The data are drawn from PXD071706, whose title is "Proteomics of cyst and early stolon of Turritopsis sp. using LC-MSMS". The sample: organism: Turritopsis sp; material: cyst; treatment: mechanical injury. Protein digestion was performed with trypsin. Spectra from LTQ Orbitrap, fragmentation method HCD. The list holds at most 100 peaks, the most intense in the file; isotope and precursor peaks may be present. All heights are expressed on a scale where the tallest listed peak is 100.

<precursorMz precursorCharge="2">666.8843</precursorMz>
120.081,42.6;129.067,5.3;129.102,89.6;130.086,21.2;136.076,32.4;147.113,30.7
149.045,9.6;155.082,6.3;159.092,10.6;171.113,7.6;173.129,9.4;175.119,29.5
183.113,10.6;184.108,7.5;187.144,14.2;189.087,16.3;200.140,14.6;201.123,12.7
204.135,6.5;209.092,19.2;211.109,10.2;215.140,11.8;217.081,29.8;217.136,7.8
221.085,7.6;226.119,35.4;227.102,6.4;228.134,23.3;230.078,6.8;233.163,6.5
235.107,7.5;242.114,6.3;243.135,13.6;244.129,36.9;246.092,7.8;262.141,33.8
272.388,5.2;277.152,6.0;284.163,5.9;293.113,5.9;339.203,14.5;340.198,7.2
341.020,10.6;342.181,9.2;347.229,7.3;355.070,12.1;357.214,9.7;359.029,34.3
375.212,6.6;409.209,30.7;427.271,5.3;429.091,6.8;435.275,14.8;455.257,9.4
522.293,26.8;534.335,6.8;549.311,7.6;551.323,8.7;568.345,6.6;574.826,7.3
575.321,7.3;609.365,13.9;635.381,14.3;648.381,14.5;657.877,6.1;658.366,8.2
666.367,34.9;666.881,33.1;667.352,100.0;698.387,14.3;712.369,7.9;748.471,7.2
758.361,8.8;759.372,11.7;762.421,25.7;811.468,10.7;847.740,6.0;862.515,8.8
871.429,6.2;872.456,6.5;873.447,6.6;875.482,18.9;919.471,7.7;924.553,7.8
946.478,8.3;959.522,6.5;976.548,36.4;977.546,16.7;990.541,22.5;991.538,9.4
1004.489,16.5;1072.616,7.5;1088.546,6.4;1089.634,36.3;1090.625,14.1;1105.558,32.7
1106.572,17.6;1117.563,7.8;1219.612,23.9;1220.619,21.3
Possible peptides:
1. DKLNNLILFDK, 99%
Mods: none
Monoisotopic mass: 1331.7449 Da
Mass error: +6.9 ppm
Share of listed intensity explained: 37%
Backbone bonds with an ion: 8 of 10
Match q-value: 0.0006
Precursor neutral mass: 1331.754 Da
Assignments:
imm F 120.081
y1-H2O 129.102
y1-NH3 130.086
y1 147.113
b2-H2O 226.119
b2-NH3 227.102
b2 244.129
y2 262.141
b3-H2O 339.203
internal LNN 342.181
b3 357.214
y3 409.209
y4 522.293
y10²⁺ 609.365
y5 635.381
parent-H2O²⁺ 657.877
parent-NH3²⁺ 658.366
parent²⁺ 666.881
b6 698.387
b7 811.468
b8 924.553
y8-NH3 959.522
y8 976.548
y8 isotope 977.546
y9 1089.634